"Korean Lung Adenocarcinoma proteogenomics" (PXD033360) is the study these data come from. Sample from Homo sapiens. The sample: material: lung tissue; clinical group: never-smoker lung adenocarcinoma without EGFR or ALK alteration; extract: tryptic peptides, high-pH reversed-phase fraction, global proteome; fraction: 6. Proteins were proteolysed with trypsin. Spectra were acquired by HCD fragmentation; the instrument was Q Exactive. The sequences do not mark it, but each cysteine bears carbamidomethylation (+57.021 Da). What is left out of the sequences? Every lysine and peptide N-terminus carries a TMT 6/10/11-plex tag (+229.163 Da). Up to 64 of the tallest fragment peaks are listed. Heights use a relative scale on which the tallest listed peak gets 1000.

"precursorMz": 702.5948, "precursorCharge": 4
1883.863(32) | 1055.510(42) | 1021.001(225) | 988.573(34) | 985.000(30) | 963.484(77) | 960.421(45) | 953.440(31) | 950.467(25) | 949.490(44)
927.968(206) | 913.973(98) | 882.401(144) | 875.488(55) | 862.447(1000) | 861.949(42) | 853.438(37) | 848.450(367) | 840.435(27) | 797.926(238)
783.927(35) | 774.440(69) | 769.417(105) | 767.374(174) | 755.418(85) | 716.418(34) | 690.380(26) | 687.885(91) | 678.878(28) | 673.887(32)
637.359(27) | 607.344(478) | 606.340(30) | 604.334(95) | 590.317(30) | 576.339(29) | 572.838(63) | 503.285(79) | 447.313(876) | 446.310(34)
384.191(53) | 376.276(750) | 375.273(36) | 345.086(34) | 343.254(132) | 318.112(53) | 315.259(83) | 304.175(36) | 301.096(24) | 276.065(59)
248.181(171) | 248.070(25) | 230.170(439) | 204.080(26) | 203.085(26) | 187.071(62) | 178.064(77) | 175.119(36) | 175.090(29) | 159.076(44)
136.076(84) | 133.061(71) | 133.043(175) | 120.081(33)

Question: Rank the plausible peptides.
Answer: LCTVATLRETYGEMADCCAK
Certainty: 99%

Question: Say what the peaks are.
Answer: b13^2 862.447 | y2 447.313 | y1 376.276 | y3 607.344 | tag ion 230.170 | b12^2 797.926 | b16^2 1021.001 | b14^2 927.968 | Imm-C(cam) 133.043 | y4 767.374 | y5 882.401 | b1 343.254 | b11^2 769.417 | b3 604.334 | b10^2 687.885 | Imm-Y 136.076 | a1 315.259 | b2 503.285 | b15^2 963.484 | b5 774.440 | b8^2 572.838 | internal GE 187.071 | internal DC 276.065 | b6 875.488 | y4^2 384.191 | internal GEM 318.112 | internal GE-28 159.076 | b13-18^2 853.438 | y3^2 304.175 | b7 988.573 | y6 953.440 | y3-17 590.317 | internal MA-28 175.090 | a3 576.339 | b10-18^2 678.878 | b9^2 637.359 | internal MA 203.085 | internal DC-28 248.070

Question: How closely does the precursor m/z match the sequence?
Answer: Error -1.0 ppm vs. calculated m/z 702.5955.